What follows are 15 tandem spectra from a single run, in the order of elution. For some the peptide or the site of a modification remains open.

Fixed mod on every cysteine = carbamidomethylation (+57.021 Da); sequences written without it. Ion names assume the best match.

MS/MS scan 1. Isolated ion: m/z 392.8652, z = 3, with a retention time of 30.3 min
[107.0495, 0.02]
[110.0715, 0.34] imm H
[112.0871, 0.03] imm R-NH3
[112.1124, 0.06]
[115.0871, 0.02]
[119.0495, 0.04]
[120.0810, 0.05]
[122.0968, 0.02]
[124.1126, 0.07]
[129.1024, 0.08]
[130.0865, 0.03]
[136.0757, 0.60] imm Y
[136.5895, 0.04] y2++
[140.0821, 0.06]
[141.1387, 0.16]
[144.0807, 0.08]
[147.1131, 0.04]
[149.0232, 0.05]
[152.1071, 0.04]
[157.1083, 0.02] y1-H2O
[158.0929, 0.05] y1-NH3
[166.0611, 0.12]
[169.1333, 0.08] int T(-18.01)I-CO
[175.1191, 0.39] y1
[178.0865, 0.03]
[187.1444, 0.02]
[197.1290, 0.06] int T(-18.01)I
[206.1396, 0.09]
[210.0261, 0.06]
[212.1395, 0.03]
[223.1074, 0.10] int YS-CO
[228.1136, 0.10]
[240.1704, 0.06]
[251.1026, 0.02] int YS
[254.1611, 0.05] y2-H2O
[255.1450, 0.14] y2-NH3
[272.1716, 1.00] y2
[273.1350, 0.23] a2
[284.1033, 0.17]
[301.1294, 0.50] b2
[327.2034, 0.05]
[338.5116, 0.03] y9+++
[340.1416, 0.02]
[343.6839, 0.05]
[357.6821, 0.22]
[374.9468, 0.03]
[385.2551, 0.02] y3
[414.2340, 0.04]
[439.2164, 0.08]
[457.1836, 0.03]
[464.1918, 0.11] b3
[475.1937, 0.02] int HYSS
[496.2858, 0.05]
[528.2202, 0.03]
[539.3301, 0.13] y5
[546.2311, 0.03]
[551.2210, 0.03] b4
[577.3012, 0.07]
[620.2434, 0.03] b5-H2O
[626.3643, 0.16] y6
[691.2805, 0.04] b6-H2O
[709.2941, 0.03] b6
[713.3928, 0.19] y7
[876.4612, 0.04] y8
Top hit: YHYSSAT(-18.01)IPR [good]
Mods: dehydration on T7

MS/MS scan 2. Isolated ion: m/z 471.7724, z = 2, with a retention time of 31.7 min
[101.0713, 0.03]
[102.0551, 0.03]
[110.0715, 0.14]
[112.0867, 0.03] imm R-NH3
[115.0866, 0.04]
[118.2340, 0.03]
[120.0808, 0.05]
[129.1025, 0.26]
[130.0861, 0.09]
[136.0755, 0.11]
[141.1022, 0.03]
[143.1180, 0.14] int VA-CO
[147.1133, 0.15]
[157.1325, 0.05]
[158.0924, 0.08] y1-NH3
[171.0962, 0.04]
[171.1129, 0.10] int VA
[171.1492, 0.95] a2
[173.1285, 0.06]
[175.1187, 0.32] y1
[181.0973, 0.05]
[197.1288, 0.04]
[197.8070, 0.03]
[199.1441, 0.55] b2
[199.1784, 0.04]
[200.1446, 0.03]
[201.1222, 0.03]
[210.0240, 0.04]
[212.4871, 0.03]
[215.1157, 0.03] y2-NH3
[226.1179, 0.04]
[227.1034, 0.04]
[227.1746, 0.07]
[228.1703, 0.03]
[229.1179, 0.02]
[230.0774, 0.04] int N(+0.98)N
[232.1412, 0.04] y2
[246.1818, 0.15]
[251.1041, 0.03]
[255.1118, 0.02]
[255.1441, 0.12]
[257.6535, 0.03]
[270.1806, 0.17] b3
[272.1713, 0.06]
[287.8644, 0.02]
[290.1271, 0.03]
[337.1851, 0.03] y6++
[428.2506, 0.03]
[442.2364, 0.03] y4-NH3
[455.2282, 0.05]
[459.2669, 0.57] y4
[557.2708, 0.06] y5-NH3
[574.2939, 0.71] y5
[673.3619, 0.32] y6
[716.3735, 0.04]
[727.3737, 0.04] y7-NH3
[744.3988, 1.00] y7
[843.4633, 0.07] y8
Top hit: VVAVN(+0.98)NIGR [firm]
Mods: deamidation on N5

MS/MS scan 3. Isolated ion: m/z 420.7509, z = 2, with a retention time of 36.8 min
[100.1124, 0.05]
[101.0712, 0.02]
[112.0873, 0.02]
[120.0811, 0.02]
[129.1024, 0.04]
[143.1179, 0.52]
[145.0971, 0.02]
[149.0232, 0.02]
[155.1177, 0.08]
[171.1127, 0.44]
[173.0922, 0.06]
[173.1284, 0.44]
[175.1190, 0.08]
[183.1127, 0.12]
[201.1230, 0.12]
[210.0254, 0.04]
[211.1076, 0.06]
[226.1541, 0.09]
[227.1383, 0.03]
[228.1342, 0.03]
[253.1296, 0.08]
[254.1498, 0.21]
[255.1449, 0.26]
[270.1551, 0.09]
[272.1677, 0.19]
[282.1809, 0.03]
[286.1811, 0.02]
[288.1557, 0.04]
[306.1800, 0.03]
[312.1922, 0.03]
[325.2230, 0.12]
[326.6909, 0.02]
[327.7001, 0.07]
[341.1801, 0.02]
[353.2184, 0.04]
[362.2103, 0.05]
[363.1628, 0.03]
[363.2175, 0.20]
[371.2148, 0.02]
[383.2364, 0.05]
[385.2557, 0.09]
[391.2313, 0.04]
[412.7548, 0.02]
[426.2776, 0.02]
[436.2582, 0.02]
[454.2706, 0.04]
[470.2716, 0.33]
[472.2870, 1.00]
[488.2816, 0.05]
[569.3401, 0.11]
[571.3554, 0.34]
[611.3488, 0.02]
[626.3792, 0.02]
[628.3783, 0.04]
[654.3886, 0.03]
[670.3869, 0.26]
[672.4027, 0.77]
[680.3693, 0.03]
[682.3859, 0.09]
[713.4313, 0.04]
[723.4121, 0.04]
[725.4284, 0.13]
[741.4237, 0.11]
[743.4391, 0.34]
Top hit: no reliable match

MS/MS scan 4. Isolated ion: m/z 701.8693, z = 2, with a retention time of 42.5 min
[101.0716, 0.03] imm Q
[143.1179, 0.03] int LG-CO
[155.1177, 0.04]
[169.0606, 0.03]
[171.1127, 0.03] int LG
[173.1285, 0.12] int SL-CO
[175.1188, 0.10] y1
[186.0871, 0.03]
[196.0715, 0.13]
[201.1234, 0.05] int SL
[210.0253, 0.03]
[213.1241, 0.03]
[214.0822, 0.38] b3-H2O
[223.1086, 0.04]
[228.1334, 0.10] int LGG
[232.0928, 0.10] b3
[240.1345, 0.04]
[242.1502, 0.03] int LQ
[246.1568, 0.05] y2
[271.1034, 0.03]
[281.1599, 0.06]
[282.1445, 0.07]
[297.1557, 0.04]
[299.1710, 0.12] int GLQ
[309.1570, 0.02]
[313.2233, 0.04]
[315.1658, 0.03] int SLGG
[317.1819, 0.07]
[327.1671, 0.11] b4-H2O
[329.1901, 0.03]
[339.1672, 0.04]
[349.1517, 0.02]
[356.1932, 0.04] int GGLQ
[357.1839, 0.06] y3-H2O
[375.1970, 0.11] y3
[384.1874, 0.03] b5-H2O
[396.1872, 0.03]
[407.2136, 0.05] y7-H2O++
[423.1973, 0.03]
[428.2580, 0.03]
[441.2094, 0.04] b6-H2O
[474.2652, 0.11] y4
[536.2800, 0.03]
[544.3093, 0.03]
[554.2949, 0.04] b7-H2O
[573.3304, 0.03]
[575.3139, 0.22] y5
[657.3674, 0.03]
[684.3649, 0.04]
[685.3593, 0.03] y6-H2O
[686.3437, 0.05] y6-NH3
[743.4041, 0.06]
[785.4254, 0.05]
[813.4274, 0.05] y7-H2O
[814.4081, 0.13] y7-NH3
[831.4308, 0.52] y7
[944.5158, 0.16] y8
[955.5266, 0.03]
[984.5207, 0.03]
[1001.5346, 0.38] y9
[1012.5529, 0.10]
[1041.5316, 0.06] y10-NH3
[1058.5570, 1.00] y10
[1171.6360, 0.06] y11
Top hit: GSSLGGLQQTVT(+27.99)AR [good]
Mods: formylation on T12

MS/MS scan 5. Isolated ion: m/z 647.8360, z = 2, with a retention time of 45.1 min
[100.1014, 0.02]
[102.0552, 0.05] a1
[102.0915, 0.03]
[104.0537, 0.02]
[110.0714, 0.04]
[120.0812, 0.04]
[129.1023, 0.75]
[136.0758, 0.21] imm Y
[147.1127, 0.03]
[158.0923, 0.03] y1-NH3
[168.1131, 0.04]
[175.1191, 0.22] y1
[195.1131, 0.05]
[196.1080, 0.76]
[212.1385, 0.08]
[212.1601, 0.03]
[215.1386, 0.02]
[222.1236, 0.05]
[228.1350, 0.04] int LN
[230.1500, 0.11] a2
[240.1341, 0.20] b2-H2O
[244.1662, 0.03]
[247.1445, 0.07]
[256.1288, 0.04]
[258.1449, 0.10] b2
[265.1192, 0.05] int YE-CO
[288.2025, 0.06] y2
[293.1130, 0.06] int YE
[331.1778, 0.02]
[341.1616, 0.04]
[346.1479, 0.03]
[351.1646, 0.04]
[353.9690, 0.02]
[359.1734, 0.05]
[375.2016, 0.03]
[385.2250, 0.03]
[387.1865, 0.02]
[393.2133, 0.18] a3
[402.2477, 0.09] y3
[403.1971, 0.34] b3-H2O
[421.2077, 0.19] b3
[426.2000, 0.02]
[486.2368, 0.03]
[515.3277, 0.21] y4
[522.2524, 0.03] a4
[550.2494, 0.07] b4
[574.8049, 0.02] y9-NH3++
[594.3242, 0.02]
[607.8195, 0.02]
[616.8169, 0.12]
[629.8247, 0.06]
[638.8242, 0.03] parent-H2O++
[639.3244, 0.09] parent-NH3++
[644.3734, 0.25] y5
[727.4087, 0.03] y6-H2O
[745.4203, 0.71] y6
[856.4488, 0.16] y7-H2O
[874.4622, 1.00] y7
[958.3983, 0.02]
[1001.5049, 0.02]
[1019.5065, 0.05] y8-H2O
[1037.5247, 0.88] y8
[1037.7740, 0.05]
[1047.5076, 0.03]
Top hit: (+27.99)-TKYETELNLR [fair]; else TK(+27.99)YETELNLR [speculative]
Too few site-determining ions to place the modification firmly.

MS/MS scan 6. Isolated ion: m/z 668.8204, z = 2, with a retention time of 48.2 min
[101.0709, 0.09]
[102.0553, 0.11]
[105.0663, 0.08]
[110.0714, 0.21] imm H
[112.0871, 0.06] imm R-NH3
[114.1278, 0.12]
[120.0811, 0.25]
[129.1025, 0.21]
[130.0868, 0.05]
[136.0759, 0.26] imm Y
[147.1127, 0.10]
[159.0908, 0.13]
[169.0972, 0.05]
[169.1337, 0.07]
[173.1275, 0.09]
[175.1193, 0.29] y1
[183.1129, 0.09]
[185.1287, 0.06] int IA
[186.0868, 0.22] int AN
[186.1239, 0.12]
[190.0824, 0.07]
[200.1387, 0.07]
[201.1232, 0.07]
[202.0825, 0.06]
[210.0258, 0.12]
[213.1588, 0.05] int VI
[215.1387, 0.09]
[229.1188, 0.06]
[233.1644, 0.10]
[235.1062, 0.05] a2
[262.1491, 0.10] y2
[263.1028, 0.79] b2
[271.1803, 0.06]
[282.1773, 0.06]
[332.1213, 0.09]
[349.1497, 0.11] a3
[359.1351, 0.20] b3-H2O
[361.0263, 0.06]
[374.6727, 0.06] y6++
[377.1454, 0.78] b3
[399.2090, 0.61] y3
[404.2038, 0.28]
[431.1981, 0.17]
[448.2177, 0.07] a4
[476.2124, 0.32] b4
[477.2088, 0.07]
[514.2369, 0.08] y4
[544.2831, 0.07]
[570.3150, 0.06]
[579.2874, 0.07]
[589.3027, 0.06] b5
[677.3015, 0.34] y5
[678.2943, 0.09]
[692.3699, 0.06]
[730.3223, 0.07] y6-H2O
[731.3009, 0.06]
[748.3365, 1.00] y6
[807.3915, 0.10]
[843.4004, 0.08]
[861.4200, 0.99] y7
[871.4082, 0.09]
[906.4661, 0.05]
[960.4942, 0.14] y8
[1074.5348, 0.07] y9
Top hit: (+27.99)-YANVIAYDHSR [good]
Mods: formylation on the N-terminus

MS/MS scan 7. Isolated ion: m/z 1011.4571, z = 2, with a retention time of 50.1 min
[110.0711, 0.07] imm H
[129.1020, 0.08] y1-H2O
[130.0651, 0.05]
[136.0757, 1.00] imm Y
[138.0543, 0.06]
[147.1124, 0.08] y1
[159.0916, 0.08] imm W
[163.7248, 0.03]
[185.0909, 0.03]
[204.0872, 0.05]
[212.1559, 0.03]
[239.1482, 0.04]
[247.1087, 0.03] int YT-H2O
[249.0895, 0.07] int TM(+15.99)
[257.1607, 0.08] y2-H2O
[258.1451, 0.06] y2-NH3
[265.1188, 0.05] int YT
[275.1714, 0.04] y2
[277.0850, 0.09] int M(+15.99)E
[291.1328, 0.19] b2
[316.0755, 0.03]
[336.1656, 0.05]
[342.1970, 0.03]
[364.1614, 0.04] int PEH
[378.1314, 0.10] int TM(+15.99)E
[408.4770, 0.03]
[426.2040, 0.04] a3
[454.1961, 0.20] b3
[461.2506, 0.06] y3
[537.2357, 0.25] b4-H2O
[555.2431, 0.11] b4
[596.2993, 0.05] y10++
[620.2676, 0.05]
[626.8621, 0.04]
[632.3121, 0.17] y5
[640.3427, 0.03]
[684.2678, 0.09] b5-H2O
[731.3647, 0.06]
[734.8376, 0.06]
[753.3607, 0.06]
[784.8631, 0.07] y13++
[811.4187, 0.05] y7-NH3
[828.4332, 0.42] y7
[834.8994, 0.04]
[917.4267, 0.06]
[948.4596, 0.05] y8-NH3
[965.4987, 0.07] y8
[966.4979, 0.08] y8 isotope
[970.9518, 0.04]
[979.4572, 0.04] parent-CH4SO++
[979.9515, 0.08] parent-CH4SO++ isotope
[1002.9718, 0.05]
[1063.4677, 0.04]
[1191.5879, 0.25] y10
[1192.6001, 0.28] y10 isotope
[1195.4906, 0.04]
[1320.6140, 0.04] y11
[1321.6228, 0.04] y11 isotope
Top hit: (+27.99)-VYYTM(+15.99)EPEHPVGNWQK [good]
Mods: formylation on the N-terminus and oxidation on M5

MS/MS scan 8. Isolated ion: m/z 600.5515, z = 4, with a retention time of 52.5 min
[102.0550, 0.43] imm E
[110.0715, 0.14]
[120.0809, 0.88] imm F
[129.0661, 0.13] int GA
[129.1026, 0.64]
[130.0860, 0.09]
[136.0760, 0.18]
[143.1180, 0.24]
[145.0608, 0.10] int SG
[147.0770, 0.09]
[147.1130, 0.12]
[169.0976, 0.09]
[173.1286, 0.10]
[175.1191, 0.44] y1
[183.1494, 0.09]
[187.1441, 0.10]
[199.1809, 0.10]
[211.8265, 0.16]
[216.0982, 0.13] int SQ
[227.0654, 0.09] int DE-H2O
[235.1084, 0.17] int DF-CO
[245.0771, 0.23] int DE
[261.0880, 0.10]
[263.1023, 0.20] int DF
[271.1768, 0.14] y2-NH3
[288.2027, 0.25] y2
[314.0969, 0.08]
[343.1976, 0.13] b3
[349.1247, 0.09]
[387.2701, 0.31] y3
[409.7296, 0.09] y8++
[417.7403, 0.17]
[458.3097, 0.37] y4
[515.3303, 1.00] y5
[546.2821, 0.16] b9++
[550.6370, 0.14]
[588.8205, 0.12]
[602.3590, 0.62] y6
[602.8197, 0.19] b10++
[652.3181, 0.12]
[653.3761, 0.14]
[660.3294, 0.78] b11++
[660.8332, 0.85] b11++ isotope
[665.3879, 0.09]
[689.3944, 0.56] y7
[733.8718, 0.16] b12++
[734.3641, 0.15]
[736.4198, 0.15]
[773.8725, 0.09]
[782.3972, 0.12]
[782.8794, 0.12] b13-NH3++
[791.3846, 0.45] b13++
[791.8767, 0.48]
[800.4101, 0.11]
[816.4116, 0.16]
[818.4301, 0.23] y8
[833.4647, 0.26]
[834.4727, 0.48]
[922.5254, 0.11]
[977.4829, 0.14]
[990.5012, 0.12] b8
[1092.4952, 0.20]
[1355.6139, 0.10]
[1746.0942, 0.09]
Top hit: KVN(+0.98)SQRFETIDFDESSGAVLR [good]
Mods: deamidation on N3

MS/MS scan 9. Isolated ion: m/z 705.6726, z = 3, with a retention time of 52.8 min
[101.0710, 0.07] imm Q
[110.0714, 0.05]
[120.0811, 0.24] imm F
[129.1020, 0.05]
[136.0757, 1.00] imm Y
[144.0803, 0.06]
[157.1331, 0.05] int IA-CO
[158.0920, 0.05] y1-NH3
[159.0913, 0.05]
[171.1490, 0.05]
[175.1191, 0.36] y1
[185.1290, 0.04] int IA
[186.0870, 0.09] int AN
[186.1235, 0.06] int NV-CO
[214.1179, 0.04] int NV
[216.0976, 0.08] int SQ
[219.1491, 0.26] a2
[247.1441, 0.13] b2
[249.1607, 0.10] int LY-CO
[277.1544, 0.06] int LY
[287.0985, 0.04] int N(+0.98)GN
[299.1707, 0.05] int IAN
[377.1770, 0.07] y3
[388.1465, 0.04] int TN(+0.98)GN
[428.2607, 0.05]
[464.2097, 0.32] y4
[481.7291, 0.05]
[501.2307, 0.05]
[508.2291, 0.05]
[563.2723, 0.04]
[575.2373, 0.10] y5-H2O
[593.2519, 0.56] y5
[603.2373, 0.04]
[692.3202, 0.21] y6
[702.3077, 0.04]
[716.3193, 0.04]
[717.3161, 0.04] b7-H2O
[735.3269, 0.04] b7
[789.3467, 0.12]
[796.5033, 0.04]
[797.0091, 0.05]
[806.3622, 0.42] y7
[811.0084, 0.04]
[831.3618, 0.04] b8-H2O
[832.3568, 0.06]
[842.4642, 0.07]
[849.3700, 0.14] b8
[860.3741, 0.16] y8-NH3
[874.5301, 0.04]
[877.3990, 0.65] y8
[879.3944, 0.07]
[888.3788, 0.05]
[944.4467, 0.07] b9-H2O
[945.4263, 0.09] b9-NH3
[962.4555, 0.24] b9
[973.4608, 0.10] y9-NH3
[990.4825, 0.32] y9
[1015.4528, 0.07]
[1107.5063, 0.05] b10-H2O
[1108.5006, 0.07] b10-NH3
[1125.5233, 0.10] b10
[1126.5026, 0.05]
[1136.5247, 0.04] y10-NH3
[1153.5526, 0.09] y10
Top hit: FVSQTN(+0.98)GNLYIANVESSDR [good]
Mods: deamidation on N6

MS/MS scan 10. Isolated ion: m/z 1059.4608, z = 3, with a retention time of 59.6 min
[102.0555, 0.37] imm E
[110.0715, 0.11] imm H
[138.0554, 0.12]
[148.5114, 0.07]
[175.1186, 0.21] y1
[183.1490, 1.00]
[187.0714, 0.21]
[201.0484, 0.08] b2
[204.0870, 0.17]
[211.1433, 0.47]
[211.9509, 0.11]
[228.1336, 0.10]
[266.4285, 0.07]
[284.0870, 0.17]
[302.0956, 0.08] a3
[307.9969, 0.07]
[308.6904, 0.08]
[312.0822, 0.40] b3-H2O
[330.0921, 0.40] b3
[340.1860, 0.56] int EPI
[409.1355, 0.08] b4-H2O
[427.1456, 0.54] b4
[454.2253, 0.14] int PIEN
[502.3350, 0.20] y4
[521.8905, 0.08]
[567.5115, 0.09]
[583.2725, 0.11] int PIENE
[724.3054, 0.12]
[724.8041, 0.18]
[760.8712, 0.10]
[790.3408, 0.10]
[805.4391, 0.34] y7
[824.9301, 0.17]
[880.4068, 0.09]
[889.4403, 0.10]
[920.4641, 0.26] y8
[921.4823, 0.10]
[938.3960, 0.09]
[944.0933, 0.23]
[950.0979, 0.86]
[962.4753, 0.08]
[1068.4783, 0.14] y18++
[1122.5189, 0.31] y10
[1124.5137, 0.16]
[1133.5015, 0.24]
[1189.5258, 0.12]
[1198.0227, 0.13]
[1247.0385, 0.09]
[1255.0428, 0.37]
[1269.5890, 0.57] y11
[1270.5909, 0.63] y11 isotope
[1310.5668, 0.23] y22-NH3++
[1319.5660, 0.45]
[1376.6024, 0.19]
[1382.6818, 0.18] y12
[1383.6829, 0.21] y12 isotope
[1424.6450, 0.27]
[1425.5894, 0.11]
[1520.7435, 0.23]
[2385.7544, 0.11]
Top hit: (+27.99)-DGEPIENEEEDDEKHIFSDDSSELTIR [tentative]

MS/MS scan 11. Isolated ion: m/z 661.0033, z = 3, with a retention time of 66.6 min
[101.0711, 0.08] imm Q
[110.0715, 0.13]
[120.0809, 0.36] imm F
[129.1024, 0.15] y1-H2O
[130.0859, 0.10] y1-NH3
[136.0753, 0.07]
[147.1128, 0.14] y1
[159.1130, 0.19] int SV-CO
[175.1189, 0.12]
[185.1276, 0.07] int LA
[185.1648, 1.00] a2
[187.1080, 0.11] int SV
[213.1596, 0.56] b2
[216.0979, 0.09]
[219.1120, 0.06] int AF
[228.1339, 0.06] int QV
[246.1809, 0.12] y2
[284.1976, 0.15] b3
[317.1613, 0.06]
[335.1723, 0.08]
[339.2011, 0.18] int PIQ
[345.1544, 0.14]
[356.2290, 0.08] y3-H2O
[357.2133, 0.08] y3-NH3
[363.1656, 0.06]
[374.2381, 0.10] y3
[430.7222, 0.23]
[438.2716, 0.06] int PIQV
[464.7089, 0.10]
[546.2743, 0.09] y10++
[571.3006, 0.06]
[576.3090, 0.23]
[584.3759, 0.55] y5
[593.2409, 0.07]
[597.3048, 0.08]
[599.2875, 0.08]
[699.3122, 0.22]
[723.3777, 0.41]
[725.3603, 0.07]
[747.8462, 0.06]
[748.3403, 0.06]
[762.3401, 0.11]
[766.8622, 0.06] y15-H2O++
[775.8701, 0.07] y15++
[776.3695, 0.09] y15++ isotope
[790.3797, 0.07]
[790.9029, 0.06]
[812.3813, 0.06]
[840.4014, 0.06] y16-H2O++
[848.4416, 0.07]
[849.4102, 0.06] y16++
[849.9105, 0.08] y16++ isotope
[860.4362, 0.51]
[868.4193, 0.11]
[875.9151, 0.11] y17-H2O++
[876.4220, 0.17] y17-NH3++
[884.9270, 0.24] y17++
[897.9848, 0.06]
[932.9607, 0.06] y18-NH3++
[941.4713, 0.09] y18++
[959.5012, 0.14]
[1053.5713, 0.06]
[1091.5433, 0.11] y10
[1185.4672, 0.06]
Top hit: VLAFTSVGDGPLSDPIQVK and a calcium ion in place of two protons (+37.947 Da), position not fixed by the fragments [good]

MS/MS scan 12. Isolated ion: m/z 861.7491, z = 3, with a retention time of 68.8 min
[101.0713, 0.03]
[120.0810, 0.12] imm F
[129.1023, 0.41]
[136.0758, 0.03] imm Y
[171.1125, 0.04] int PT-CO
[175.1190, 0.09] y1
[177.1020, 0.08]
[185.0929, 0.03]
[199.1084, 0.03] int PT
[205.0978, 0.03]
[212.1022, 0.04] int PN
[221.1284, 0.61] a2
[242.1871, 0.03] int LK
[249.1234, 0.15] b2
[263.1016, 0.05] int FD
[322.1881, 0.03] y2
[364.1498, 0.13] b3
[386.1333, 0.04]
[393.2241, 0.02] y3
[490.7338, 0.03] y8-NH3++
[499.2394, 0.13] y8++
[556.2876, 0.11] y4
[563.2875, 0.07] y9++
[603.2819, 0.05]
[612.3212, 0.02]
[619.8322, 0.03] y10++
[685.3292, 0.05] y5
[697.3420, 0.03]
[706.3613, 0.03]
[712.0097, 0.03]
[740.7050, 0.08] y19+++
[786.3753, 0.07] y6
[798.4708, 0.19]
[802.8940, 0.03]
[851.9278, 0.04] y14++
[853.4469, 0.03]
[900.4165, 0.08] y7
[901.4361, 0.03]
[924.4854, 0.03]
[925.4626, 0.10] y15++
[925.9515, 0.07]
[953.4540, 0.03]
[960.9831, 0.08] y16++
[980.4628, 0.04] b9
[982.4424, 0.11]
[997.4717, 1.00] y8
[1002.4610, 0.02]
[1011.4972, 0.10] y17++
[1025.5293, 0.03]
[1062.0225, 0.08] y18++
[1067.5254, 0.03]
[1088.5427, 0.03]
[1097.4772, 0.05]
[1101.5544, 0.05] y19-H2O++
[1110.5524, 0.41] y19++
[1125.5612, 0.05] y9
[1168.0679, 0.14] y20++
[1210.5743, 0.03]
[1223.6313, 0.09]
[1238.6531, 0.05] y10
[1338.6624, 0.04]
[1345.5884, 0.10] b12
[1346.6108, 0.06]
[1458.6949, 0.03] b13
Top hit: TFDPTTAFVVEDLKPNTEYAFR plus a sodium ion in place of a proton (+21.982 Da), site not determined [good]

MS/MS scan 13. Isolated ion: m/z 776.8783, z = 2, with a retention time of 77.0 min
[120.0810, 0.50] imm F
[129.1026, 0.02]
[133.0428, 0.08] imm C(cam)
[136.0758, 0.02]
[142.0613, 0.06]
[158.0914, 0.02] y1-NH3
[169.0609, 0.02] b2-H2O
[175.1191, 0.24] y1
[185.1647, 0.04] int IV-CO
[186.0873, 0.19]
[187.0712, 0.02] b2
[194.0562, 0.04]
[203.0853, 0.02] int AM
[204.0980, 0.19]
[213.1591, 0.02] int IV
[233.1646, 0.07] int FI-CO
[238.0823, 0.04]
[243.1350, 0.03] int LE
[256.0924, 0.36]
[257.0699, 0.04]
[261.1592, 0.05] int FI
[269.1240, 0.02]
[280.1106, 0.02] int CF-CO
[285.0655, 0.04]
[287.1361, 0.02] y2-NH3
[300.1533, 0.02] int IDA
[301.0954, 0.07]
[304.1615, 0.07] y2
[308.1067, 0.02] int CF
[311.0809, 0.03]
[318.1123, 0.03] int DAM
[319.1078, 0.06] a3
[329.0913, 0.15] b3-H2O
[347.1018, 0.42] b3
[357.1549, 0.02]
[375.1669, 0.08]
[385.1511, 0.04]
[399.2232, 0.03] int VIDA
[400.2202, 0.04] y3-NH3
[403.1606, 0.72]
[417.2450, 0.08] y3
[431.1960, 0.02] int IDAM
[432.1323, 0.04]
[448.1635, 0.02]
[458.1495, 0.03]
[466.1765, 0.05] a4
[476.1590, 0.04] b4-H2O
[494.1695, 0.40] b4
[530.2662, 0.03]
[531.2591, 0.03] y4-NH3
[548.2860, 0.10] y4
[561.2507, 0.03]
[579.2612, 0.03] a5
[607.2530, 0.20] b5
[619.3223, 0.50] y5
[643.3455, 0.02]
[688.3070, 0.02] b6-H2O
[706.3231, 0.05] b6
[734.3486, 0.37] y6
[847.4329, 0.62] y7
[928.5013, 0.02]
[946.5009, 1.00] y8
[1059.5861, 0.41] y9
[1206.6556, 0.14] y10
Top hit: (+27.99)-TGCFIVIDAMLER [good]
Mods: formylation on the N-terminus

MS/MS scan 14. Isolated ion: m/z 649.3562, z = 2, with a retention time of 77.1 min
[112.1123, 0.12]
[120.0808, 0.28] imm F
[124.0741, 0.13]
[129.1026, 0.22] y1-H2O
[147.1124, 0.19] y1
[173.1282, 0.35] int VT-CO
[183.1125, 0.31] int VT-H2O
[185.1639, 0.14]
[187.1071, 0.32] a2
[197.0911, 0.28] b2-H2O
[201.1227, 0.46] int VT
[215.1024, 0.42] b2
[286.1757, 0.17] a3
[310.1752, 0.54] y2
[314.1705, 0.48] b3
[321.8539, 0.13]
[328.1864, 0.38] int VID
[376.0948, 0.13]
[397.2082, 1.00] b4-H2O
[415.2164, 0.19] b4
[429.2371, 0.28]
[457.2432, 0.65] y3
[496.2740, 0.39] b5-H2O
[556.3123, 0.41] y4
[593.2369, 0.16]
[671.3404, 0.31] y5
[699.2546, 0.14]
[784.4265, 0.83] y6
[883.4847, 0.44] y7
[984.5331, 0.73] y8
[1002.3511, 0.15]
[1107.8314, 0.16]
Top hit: (+27.99)-SVVTVIDVFYK [good]
Mods: formylation on the N-terminus

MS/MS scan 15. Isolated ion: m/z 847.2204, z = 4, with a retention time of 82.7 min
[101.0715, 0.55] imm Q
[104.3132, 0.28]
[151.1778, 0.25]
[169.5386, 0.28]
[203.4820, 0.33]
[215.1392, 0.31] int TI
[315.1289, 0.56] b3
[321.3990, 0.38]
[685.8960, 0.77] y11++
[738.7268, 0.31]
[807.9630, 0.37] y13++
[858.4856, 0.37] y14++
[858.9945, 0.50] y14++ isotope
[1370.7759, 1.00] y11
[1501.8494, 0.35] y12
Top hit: DAQIADILSTAGTVVTITIMPAFIFEHIIKR picked at isotope +1 [tentative]

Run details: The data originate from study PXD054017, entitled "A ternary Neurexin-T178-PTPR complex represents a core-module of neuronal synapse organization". Species listed for the study: Mus musculus and Rattus norvegicus. The protein sample was treated with trypsin for digestion.